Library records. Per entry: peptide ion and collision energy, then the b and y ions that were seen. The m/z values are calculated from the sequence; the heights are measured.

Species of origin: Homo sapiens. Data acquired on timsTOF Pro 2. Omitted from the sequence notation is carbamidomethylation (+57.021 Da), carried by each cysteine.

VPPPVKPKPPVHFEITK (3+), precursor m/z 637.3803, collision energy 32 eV
391.234 35 b4
485.771 52 y8^2
598.345 42 y10^2
618.397 33 b6
637.356 44 y5
637.393 52 b12^2
710.919 100 y12^2
710.927 78 b13^2
774.414 28 y6
808.980 5 y14^2
857.506 49 y15^2
1292.736 40 y11

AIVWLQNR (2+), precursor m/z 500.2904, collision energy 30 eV
417.220 58 y3
470.276 10 b4
530.305 44 y4
716.384 100 y5
815.452 39 y6

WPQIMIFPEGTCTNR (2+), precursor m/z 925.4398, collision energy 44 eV
412.198 78 b3
525.282 71 b4
550.240 36 y4
651.288 100 y5
656.323 69 b5
708.309 95 y6
769.407 43 b6
916.475 46 b7
934.405 65 y8
1081.473 41 y9
1194.557 49 y10
1325.598 39 y11
1438.682 44 y12
1566.740 24 y13
1663.793 23 y14

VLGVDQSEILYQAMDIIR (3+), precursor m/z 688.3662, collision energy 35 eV
270.181 62 b3
401.287 76 y3
516.314 56 y4
612.335 39 b6
647.354 66 y5
718.392 100 y6
828.410 80 b8
846.450 47 y7
941.494 40 b9
982.512 74 y17^2
1009.514 21 y8
1054.578 42 b10
1122.598 37 y9
1364.724 48 y11

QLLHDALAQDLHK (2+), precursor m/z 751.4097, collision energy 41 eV
284.172 100 y2
355.234 65 b3
492.293 82 b4
678.357 80 b6
711.378 84 y6
824.462 59 y7
1010.527 68 y9
1147.585 35 y10